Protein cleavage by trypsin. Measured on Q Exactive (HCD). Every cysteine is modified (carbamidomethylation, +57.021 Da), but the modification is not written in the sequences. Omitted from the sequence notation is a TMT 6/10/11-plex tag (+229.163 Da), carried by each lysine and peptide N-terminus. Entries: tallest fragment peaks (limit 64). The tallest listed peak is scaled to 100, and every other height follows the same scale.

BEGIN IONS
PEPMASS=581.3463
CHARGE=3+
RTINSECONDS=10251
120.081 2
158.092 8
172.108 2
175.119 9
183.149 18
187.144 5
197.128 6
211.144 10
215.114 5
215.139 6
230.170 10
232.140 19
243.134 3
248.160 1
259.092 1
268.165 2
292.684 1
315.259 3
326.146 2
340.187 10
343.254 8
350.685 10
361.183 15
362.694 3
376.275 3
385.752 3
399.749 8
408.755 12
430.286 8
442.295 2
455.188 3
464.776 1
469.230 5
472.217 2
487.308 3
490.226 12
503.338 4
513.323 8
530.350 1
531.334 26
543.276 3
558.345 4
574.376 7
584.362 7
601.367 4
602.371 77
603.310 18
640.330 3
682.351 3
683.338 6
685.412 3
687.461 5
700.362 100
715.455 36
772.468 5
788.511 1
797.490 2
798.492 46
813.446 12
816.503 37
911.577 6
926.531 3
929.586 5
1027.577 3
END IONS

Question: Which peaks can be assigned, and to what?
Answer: y6 = 700.36 | b4 = 602.37 | b6-H2O = 798.49 | b6 = 816.50 | b5 = 715.46 | b3 = 531.33 | y2 = 232.14 | y5 = 603.31 | internal LP-CO = 183.15 | y3 = 361.18 | y4 = 490.23 | y7 = 813.45 | y6^2 = 350.69 | internal PLE = 340.19 | whole tag = 230.17 | internal LP = 211.14 | y1 = 175.12 | b2 = 430.29 | b3-H2O = 513.32 | b1 = 343.25 | y1-NH3 = 158.09 | a4 = 574.38 | b4-H2O = 584.36 | y6-NH3 = 683.34 | internal IT = 215.14 | internal IT-H2O = 197.13 | b7-H2O = 911.58 | internal IT-CO = 187.14 | y2-NH3 = 215.11 | a5 = 687.46 | b7 = 929.59 | internal PLEE = 469.23 | a3 = 503.34 | y8 = 926.53 | y9 = 1027.58 | a1 = 315.26 | y6-H2O = 682.35 | internal LE = 243.13 | y4-H2O = 472.22 | internal EE = 259.09 | a6 = 788.51

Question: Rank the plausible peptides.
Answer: LSTAITLLPLEEGR, firm, 99%

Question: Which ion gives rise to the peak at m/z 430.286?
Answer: Assignment for m/z 430.286: b2, i.e. the first 2 residues (LS), charge 1+.

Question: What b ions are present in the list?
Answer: b1, b2, b3, b4, b5, b6 and b7.

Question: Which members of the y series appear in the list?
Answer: y1, y2, y3, y4, y5, y6, y7, y8 and y9.